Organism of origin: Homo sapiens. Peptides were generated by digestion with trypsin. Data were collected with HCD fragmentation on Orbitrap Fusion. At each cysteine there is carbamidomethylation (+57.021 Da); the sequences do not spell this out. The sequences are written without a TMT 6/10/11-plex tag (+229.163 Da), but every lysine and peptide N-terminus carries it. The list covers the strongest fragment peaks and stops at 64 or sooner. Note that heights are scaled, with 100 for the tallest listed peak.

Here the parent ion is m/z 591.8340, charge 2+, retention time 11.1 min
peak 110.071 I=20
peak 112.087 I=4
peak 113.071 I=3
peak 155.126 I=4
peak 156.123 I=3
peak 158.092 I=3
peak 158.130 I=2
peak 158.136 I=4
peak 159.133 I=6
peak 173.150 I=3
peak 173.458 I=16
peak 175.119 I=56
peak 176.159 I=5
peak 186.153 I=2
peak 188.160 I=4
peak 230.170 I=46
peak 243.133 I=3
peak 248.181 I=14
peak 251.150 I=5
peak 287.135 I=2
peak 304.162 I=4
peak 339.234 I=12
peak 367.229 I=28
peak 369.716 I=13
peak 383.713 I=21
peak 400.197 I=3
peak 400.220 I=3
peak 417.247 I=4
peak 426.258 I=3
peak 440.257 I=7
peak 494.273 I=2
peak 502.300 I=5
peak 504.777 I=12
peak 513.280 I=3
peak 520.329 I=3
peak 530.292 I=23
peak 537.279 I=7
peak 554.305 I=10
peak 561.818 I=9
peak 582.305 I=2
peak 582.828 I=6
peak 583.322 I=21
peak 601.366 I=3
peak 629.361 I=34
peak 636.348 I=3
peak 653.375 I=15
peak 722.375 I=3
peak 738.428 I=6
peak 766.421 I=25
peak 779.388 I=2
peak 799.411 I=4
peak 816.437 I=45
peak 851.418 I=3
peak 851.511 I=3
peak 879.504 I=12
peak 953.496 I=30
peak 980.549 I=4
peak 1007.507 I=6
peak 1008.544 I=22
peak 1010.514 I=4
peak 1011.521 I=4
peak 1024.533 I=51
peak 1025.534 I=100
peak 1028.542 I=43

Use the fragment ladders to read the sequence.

The 2+ precursor at m/z 591.8340 corresponds to a neutral mass of 1181.653 Da.

We read the y series from the C-terminus, starting from water plus a proton (19.018):
y1 175.119: +156.101 = R
y2 304.162: +129.043 = E
y3 417.247: +113.085 = L/I
y4 554.305: +137.058 = H
y5 653.375: +99.070 = V
y6 816.437: +163.062 = Y
Difference between MH+ and the last y ion: 366.22 = H with the terminal +229.16

b ions, from the N-terminus, starting at a proton (1.007):
b1 367.229: +366.222 = H with the terminal +229.16
b2 530.292: +163.063 = Y
b3 629.361: +99.069 = V
b4 766.421: +137.060 = H
b5 879.504: +113.083 = L/I
b6 1008.544: +129.040 = E
Subtract the last b ion from the whole peptide (MH+, less water): 156.11 = R

The peptide assignment is HYVHLER, for which the calculated mass is 1181.651 Da. Note that the steps do not separate L from I.

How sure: firm
Explained peaks:
175.119	y1
304.162	y2
417.247	y3
554.305	y4
653.375	y5
816.437	y6
367.229	b1
530.292	b2
629.361	b3
766.421	b4
383.713	b4++
879.504	b5
440.257	b5++
1008.544	b6
504.777	b6++
158.092	y1-NH3
287.135	y2-NH3
400.220	y3-NH3
537.279	y4-NH3
636.348	y5-NH3
799.411	y6-NH3
339.234	a1
502.300	a2
601.366	a3
738.428	a4
851.511	a5
980.549	a6
582.828	prec-H2O++
583.322	prec-NH3++
243.133	int LE
251.150	int HL
400.197	int YVH
513.280	int YVHL
110.071	imm. H
112.087	imm. R-NH3
230.170	cleaved tag